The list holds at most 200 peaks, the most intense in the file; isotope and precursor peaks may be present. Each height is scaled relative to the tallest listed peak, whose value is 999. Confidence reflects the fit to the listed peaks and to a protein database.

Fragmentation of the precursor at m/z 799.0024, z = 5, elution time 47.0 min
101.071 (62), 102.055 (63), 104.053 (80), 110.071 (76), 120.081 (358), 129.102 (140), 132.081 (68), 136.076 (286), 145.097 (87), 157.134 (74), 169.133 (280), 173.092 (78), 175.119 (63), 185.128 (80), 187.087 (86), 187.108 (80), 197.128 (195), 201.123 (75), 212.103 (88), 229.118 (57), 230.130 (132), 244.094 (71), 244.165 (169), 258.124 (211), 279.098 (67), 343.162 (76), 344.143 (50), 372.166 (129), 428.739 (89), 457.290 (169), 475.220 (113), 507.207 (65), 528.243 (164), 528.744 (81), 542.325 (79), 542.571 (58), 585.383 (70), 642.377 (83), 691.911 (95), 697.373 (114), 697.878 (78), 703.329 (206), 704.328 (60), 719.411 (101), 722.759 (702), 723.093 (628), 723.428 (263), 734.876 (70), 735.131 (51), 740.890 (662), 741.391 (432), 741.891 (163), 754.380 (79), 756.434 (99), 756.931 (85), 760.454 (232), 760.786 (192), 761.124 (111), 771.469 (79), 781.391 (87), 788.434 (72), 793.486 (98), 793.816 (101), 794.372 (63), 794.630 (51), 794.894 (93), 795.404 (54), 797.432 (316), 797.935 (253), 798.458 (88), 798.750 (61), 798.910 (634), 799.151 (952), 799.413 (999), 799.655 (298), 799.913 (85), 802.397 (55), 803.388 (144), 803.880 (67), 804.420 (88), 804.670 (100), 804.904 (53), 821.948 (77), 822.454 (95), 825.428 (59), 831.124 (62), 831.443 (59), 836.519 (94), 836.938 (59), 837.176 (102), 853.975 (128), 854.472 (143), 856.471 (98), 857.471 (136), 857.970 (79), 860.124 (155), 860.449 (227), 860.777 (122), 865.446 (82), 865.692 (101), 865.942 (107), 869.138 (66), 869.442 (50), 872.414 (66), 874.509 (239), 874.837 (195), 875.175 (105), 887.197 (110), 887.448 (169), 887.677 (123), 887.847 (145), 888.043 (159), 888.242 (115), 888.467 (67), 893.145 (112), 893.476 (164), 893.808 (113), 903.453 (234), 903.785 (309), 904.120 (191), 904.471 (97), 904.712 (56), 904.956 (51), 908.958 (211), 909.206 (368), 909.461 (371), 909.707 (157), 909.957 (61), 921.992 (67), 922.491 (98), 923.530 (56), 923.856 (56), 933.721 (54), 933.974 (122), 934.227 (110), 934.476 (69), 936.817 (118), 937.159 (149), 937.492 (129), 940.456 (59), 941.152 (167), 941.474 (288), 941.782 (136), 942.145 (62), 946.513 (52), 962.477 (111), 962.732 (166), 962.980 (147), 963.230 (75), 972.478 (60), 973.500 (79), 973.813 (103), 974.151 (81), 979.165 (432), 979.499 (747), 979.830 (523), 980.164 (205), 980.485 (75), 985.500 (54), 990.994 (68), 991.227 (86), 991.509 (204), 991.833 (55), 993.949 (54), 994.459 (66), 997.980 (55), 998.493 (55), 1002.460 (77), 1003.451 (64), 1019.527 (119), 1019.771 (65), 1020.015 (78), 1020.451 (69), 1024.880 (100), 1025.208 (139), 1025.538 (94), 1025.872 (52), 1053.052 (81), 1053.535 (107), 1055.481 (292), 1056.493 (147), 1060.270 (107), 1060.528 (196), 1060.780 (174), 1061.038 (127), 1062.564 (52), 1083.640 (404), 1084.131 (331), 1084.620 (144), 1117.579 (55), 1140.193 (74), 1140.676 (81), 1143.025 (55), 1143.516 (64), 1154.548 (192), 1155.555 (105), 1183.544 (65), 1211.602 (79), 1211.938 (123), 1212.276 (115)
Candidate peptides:
1. IADGTEGFQTYMVSQDKDLGQLISSTC[Propionamide]FLWKPGKR	speculative, 35%
Neutral mass: 3989.976 Da
Annotation: Imm-Q (101.071), Imm-E (102.055), Imm-M (104.053), Imm-F (120.081), Imm-Y (136.076), a2 (157.134), y1 (175.119), b2 (185.128), y4 (457.290), y5 (585.383), y11++ (697.373), y11++ isotope (697.878), y12++ (740.890), y12++ isotope (741.391), y12++ 2nd isotope (741.891), y6 (771.469), y20+++ (788.434), y21+++ (831.124), y14++ (853.975), y14++ isotope (854.472), y22+++ (860.124), y23+++ (893.145), y23+++ isotope (893.476), y23+++ 2nd isotope (893.808), y24+++ (936.817), y24+++ isotope (937.159), y24+++ 2nd isotope (937.492), y16++ (946.513), b18++ (993.949), b18++ isotope (994.459), b10-H2O (1002.460), b10-NH3 (1003.451), b10 (1020.451), b21++ (1143.025), b11 (1183.544)

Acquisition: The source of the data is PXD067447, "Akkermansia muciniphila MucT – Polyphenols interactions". The sample was prepared from Akkermansia muciniphila ATCC BAA-835. Recorded for this sample: strain: MucT (ATCC BAA-835); material: cells; medium: basal medium; treatment: vehicle control; time: 21 h. Digestion of the proteins employed trypsin. Instrument and fragmentation method: Orbitrap Exploris 480, HCD.